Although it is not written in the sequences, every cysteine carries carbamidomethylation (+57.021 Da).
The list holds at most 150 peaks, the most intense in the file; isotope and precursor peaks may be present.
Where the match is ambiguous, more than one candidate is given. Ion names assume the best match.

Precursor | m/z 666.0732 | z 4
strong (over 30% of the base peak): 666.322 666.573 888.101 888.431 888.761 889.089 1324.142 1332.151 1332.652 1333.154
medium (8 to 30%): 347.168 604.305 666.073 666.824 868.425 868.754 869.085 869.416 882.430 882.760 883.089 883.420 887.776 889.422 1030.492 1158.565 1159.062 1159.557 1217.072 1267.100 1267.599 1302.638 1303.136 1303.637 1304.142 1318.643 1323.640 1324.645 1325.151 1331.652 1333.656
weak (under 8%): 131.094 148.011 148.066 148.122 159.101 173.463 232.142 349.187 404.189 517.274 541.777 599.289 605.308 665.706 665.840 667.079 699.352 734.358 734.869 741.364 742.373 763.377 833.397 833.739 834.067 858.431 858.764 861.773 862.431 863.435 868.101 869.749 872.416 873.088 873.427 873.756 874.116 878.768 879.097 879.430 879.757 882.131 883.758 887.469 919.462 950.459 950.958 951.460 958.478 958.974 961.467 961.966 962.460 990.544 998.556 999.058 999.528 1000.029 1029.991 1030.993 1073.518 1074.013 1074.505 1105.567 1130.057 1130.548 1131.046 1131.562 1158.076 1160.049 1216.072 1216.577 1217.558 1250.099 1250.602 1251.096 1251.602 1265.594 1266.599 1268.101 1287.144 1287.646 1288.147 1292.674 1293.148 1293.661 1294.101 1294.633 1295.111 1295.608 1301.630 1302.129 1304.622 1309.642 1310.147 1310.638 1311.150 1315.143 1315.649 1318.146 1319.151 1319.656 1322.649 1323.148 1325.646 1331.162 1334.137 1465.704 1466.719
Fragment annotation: z(1) +K = 131.094, z(2) +T = 232.142, z(3) +D = 347.168, z(4) +G = 404.189, z(5) +I = 517.274, z(6) +S = 604.305, z(7) +H = 741.364, z(10)(2+) +GQR = 541.777, z(11)(2+) +D = 599.289, z(13)(2+) +TV = 699.352, z(18)(2+) = 950.459, z(23)(3+) = 833.397, c(3) +FSP = 349.187, c(6) +DLW = 763.377, c(8) +GV = 919.462, c(10) +SV = 1105.567, c(11) +C = 1265.594, c(13) +TV = 1465.704, c(17)(2+) = 961.467, c(18)(2+) +H = 1029.991, c(19)(2+) +S = 1073.518, c(20)(2+) +I = 1130.057, c(21)(2+) +G = 1158.565, c(22)(2+) +D = 1216.072, c(23)(2+) +T = 1266.599, z(7)+H = 742.373, prec(4+) = 666.073, z(6) isotope = 605.308, prec(4+) isotope = 666.322, prec(4+) 2nd isotope = 666.573, prec(4+) 3rd isotope = 666.824, z(23)(3+) isotope = 833.739, z(23)(3+) 2nd isotope = 834.067, z(18)(2+) isotope = 950.958, z(18)(2+) 2nd isotope = 951.460, c(17)(2+) isotope = 961.966, c(17)(2+) 2nd isotope = 962.460, c(18)(2+) isotope = 1030.492, c(18)(2+) 2nd isotope = 1030.993, c(19)(2+) isotope = 1074.013, c(21)(2+) isotope = 1159.062, c(21)(2+) 2nd isotope = 1159.557, c(21)(2+) 3rd isotope = 1160.049, c(22)(2+) isotope = 1216.577, c(22)(2+) 2nd isotope = 1217.072, c(23)(2+) isotope = 1267.100, c(23)(2+) 2nd isotope = 1267.599, c(23)(2+) 3rd isotope = 1268.101, c(13) isotope = 1466.719
Top hit: FSPDLWGVSVCTVDGQRHSIGDTK (confidence 0.99)
PTMs: only the fixed ones
Elemental formula: C115H177N33O38S
Backbone bonds with an ion: 15 of 23
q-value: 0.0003
Source protein: Glutaminase kidney isoform, mitochondrial (Gls, D3Z7P3)
Residues: 261-284
Taxon: Mus musculus

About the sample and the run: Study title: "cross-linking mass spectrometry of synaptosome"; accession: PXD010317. Sample species: Mus musculus. Sample conditions: run type: fraction series; strain: C57BL/6; material: hippocampus; extract: synaptosome fraction; treatment: DSSO cross-linking; fraction: SCX fraction 17. Digested with trypsin. Acquisition details: instrument LTQ Orbitrap Elite, fragmentation ETD.